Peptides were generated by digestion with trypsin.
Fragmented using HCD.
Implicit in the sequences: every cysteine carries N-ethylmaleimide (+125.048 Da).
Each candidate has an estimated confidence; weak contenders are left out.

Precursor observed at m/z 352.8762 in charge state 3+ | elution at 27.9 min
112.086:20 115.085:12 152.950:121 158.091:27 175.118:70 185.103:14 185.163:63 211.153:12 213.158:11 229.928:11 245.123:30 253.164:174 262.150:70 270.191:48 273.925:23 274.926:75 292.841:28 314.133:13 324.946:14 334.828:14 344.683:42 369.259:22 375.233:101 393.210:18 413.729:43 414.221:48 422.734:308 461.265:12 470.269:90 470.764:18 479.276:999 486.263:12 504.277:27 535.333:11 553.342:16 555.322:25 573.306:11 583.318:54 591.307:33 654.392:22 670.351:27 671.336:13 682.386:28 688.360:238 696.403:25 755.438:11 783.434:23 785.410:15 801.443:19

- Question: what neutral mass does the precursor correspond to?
  1055.607 Da, from (m/z − 1.00728) × 3.

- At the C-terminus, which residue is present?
  Arginine [R].

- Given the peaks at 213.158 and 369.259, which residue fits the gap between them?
  Measured gap 156.101 versus residue mass 156.101: a match to arginine (R).

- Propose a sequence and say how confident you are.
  {"VLRPSELSR": "99%"}

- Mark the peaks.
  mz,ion
175.12,y1
262.15,y2
375.23,y3
504.28,y4
591.31,y5
688.36,y6
344.68,y6++
422.73,y7++
479.28,y8++
213.16,b2
369.26,b3
553.34,b5
682.39,b6
158.09,y1-NH3
245.12,y2-NH3
486.26,y4-H2O
670.35,y6-H2O
671.34,y6-NH3
413.73,y7-H2O++
414.22,y7-NH3++
470.27,y8-H2O++
470.76,y8-NH3++
535.33,b5-H2O
185.16,a2
654.39,a6
270.19,int(LR)
314.13,int(PSE)
112.09,immonium R-NH3

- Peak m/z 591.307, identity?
  m/z 591.307 is y5: the last 5 residues (SELSR), charge 1+.